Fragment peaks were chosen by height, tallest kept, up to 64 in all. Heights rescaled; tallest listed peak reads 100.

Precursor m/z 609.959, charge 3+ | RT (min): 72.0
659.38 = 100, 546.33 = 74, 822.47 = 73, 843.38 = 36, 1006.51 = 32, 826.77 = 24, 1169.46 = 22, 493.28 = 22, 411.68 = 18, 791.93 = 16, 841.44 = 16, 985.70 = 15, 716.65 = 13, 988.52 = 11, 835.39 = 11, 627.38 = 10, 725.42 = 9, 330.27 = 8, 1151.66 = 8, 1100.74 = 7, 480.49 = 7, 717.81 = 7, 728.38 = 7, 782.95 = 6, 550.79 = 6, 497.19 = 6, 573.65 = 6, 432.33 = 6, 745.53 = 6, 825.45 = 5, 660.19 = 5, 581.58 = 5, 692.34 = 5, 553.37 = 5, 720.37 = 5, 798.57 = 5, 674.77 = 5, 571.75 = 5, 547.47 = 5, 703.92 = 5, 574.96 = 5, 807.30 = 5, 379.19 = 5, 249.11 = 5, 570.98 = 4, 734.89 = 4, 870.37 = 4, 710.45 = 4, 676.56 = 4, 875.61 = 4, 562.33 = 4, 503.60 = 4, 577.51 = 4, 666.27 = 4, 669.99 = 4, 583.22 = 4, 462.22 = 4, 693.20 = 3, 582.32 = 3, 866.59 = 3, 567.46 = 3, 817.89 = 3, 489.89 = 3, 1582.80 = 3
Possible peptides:
1) ASGYTFTDYYINWVK - secure, 99%
Molecular formula: C88H118N18O25; Calculated monoisotopic mass: 1826.8516 Da; Explained intensity: 78%; Cleavages seen: 11 of 14; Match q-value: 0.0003; Measured neutral mass: 1826.855 Da
Marked peaks: 432.33 y3; 546.33 y4; 659.38 y5; 330.27 y5++; 822.47 y6; 411.68 y6++; 985.70 y7; 493.28 y7++; 1100.74 y8; 550.79 y8++; 725.42 y11++; 835.39 y13++; 379.19 b4; 627.38 b6; 728.38 b7; 843.38 b8; 1006.51 b9; 1169.46 b10; 1582.80 b13; 791.93 b13++; 841.44 b14++; 716.65 y11-H2O++; 462.22 b5-H2O; 710.45 b7-H2O; 825.45 b8-H2O; 988.52 b9-H2O; 782.95 b13-H2O++; 826.77 y13-H2O++ or y13-NH3++; 547.47 y4 M+1; 660.19 y5 M+1

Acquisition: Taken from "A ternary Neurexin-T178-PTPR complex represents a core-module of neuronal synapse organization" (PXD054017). Species in the dataset: Mus musculus and Rattus norvegicus. Sample details: material: brain membrane fraction; treatment: affinity purification with anti-XKR6; method: Orbitrap Elite, CID top10. Digestion enzyme: trypsin. Expect fragment mass errors of up to 0.5 m/z.